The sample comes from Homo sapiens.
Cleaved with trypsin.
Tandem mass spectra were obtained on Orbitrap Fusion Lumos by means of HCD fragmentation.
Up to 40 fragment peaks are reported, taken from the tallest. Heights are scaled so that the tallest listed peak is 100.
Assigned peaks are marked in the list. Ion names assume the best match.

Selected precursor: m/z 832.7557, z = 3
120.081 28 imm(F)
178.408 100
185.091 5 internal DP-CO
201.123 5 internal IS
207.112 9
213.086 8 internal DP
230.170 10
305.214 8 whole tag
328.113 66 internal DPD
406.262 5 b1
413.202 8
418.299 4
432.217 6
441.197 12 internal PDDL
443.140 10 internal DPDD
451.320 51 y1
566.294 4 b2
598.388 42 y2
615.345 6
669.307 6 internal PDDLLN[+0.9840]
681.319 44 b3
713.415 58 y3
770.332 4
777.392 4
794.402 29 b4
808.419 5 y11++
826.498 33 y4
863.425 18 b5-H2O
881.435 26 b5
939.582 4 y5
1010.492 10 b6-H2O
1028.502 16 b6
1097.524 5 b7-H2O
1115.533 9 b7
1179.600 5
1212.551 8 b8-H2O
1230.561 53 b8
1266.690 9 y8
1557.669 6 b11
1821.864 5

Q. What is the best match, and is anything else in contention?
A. [+304.2071]-TC[+57.0215]DISFSDPDDLLN[+0.9840]FK[+304.2071]
Confidence: 0.99